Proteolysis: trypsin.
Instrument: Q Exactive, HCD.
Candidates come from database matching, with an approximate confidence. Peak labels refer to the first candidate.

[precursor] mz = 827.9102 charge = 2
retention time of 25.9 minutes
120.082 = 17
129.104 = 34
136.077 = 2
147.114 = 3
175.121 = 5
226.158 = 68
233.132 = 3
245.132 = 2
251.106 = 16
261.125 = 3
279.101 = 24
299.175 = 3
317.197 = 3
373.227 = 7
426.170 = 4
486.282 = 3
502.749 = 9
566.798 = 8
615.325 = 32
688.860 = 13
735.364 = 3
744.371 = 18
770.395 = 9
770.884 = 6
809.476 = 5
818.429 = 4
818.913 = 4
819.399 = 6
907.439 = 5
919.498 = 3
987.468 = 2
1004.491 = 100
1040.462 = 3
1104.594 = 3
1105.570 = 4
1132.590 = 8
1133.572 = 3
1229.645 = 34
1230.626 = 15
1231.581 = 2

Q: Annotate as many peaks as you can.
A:
120.08 imm(F)
136.08 imm(Y)
175.12 y1
226.16 internal PK
233.13 internal PY-CO
245.13 internal FP
251.11 a2
261.13 internal PY
279.10 b2
317.20 y3
373.23 internal FPK
426.17 b3
502.75 y9²⁺
566.80 y10²⁺
615.33 y11²⁺
688.86 y12²⁺
744.37 y7
770.40 y13²⁺
819.40 precursor-NH3²⁺
907.44 y8
987.47 y9-NH3
1004.49 y9
1132.59 y10
1229.65 y11

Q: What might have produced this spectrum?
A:
* DYFPKPYPNSEAAR, very strong

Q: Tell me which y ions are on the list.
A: y1, y3, y7, y8, y9, y10, y11, y12 and y13.

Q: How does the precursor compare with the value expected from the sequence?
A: Expected m/z 827.8966; deviation +16.4 ppm.

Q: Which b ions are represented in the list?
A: b2 and b3.